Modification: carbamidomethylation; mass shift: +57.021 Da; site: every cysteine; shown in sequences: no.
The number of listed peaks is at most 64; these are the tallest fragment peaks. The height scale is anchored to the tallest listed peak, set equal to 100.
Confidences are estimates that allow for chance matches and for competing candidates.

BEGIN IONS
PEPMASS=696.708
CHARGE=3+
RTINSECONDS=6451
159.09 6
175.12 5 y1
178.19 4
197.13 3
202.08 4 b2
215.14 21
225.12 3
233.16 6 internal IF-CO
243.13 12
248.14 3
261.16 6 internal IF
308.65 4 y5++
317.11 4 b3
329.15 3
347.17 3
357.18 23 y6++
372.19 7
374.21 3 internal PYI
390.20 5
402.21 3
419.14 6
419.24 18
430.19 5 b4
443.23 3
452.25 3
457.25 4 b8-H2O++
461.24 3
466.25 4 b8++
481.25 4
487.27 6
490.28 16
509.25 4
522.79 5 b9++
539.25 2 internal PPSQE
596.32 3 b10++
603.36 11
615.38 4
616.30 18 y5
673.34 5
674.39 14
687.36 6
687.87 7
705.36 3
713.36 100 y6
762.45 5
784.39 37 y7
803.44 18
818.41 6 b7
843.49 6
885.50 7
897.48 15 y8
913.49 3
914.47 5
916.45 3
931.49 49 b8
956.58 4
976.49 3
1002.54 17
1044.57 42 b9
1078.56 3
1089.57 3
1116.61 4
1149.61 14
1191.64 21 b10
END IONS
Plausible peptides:
1) NSDLKPYIIFIAPPSQER | 0.99
Formula: C96H150N24O28
Explained intensity: 57%
Bonds covered: 11 of 17
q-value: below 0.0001
Protein: Protein PALS1 (PALS1, Q8N3R9)
Protein positions: 587-604
Organism: Homo sapiens
Measured neutral mass: 2087.102 Da
Order taken from the database: N1-S2, K5-Y7, P14-E17

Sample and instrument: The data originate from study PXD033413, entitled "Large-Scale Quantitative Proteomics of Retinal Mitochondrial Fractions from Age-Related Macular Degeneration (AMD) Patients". The sample comes from Homo sapiens. Experimental condition: material: retinal pigment epithelium, organelle-enriched fraction; clinical group: early AMD (Minnesota Grading System stage 2). Protease used: trypsin. Data acquired on Orbitrap Fusion Lumos.